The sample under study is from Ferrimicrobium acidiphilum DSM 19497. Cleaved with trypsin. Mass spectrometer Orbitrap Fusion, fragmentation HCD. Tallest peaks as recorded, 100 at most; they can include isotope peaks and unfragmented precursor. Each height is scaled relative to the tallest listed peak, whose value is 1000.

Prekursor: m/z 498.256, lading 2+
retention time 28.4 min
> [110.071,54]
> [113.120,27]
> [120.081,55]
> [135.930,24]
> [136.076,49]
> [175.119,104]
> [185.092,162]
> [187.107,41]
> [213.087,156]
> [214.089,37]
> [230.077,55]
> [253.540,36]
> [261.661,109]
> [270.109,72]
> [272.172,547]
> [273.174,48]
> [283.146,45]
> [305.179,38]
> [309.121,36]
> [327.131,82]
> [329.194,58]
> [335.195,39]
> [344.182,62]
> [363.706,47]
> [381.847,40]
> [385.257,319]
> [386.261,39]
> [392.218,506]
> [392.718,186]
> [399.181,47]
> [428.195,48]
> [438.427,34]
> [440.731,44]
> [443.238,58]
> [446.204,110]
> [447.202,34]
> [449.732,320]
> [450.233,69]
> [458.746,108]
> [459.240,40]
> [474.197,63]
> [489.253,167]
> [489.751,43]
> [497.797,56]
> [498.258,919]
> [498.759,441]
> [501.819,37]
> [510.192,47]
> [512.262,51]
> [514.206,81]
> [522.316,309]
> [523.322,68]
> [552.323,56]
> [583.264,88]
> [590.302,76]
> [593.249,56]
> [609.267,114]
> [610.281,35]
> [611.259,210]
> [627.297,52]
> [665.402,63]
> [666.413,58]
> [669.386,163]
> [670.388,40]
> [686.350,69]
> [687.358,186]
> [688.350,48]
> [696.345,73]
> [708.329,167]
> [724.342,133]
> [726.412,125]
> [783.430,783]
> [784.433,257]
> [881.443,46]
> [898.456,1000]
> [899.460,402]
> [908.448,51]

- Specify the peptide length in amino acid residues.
  It has 9 residues.

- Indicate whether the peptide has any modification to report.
  Nope.

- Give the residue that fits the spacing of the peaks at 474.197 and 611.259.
  The residue mass of histidine (H) is 137.059, which matches the gap of 137.062.

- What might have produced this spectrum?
  PDGGFHIPR
How sure: 99%
Close rivals: none found

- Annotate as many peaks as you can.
  175.119  y1
272.172  y2
385.257  y3
522.316  y4
261.661  y4^2
669.386  y5
335.195  y5^2
726.412  y6
363.706  y6^2
783.430  y7
392.218  y7^2
898.456  y8
449.732  y8^2
213.087  b2
270.109  b3
327.131  b4
474.197  b5
611.259  b6
724.342  b7
440.731  y8-18^2
309.121  b4-18
593.249  b6-18
185.092  a2
446.204  a5
583.264  a6
696.345  a7
489.253  precursor-18^2
498.258  precursor^2
230.077  internal DGG
399.181  internal GGFH
110.071  imm(H)
120.081  imm(F)
214.089  b2 iso1
273.174  y2 iso1
386.261  y3 iso1
392.718  y7^2 iso1
450.233  y8^2 iso1
489.751  precursor-18^2 iso1
498.759  precursor^2 iso1
523.322  y4 iso1
670.388  y5 iso1
784.433  y7 iso1
899.460  y8 iso1

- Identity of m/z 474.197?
  The peak at m/z 474.197 is assigned to b5, which represents the first 5 residues (PDGGF), charge 1+.

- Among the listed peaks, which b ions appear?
  b2, b3, b4, b5, b6 and b7.